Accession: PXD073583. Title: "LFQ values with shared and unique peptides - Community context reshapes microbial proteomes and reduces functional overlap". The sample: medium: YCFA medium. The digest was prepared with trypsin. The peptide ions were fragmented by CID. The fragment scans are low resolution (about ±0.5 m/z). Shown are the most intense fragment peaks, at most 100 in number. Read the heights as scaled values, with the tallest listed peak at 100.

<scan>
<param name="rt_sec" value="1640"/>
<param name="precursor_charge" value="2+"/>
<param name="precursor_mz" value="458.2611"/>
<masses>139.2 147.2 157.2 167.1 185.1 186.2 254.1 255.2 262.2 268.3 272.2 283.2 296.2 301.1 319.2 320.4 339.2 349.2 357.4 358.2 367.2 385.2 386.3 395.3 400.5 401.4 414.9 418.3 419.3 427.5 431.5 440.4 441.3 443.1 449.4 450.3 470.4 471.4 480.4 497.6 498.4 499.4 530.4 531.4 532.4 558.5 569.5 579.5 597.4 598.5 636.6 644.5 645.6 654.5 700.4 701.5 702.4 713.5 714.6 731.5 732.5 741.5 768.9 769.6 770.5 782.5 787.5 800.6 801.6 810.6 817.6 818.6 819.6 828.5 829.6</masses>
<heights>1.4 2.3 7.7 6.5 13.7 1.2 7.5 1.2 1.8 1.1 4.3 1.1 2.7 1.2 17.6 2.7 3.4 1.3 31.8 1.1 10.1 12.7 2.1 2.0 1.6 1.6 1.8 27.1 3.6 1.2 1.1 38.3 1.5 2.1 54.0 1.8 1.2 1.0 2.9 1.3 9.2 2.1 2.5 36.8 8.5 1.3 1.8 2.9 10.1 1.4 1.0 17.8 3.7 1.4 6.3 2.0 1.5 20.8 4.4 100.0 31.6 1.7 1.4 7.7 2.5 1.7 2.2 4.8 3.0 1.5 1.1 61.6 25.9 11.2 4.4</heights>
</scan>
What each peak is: {"y(1) +K": 147.2, "y(3) +GD": 319.2, "y(4) +V": 418.3, "y(5) +I": 531.4, "y(6) +I": 644.5, "y(7) +S": 731.5, "y(8) +S": 818.6, "b(2) +PS": 185.1, "b(3) +S": 272.2, "b(4) +I": 385.2, "b(5) +I": 498.4, "b(6) +V": 597.4, "b(8) +GD": 769.6, "y(7)-H2O": 713.5, "y(8)-H2O": 800.6, "b(2)-H2O": 167.1, "b(3)-H2O": 254.1, "b(4)-H2O": 367.2, "b(5)-H2O": 480.4, "b(6)-H2O": 579.5, "a(2)": 157.2, "p-H2O 2+": 449.4, "b(4) isotope": 386.3, "y(4) isotope": 419.3, "b(5) isotope": 499.4, "y(5) isotope": 532.4, "b(6) isotope": 598.5, "y(6) isotope": 645.6, "y(7)-H2O isotope": 714.6, "y(7) isotope": 732.5, "b(8) isotope": 770.5, "y(8) isotope": 819.6}
Hits:
1) PSSIIVGDK | secure, 99%
Chemical formula: C40H70N10O14 | Calculated monoisotopic mass: 914.5073 Da | Precursor mass error: +0.4 ppm | Backbone bonds with an ion: 7 of 8 | Protein: Glucose-6-phosphate isomerase (pgi, A0A1M5WR47) | Location: 457-465 | Measured neutral mass: 914.508 Da | Residues the ladder does not order: G7-D8